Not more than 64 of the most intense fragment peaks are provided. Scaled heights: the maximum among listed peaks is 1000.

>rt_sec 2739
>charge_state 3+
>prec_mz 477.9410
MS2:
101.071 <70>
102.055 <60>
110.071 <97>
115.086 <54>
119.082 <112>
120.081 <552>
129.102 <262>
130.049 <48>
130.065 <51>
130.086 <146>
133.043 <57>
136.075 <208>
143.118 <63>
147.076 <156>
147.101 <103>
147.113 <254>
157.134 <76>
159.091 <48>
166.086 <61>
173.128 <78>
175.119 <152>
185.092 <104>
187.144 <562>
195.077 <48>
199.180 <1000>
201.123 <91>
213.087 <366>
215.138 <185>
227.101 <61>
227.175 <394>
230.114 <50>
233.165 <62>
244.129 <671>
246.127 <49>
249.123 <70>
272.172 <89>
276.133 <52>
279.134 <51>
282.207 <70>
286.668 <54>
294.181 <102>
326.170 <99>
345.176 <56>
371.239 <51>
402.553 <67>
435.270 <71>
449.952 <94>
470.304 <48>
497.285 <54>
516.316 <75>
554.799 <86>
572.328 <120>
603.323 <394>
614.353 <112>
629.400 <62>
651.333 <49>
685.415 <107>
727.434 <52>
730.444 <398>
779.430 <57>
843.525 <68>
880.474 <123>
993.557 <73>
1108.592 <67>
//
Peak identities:
  147.113 y1
  294.181 y2
  651.333 y5
  326.170 y5++
  779.430 y6
  880.474 y7
  993.557 y8
  497.285 y8++
  1108.592 y9
  554.799 y9++
  603.323 y10++
  402.553 y10+++
  227.175 b2
  129.102 y1-H2O
  130.086 y1-NH3
  199.180 a2
  345.176 internal TKD
  102.055 imm(E)
  120.081 imm(F)
Candidate: ILPDITKDELFK (0.99)
Mods: none
Formula: C67H110N14O20
Monoisotopic mass: 1430.8021 Da
Precursor error: -0.6 ppm
Matched intensity: 42%
Bonds covered: 8 of 11
Source protein: Large ribosomal subunit protein uL15m (MRPL15, Q9P015)
Species: Homo sapiens
Precursor neutral mass: 1430.801 Da
Residues whose order the peaks leave open: D8-L10

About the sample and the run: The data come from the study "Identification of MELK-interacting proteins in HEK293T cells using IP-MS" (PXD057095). The origin of the sample is Homo sapiens. Sample details: strain: HEK293T; material: cell lysate; extract: anti-FLAG immunoprecipitate, 3×FLAG peptide eluate; time: 48 h after transfection. Digestion protease: trypsin. Instrument: Q Exactive HF (fragmentation by HCD).